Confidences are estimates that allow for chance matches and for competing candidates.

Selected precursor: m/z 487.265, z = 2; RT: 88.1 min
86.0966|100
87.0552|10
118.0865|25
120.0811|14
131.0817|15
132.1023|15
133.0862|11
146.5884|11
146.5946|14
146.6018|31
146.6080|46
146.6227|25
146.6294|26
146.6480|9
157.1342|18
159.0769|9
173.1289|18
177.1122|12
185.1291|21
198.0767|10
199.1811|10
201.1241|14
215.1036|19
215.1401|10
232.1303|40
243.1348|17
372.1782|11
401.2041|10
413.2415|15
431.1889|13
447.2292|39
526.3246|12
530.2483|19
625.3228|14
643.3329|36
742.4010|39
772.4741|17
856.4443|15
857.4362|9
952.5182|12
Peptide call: SALEELVNV 0.99
Modified residues: none | Chemical formula: C42H72N10O16 | Theoretical neutral mass: 972.5128 Da | Matched intensity: 53% | Cleavages seen: 6 of 8 | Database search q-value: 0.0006 | Protein match: Polynucleotide 5'-hydroxyl-kinase NOL9 (NOL9, Q5SY16) | Protein's organism: Homo sapiens | Neutral mass: 972.515 Da
Fragment annotation:
86.0966 immonium L/I
87.0552 immonium N
118.0865 y(1)
131.0817 a(2)
157.1342 internal-AL-CO
159.0769 b(2)
185.1291 internal-AL
215.1036 y(2)-NH3
215.1401 internal-LE-CO
232.1303 y(2)
243.1348 internal-LE
372.1782 internal-LEE
401.2041 b(4)
530.2483 b(5)
625.3228 b(6)-H2O
643.3329 b(6)
742.4010 b(7)
856.4443 b(8)

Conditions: The sample derives from Homo sapiens. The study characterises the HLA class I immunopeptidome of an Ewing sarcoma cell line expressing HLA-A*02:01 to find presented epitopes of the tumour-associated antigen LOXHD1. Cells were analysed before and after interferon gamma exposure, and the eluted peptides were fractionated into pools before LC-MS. Recorded for this sample: run type: fraction series; strain: SK-N-MC expressing HLA-A*02:01; material: cells; health: Ewing sarcoma; treatment: untreated; extract: HLA class I peptides (bb7.2 immunoprecipitation); fraction: 6. Protease digestion: not performed. Acquisition was done on Orbitrap Fusion.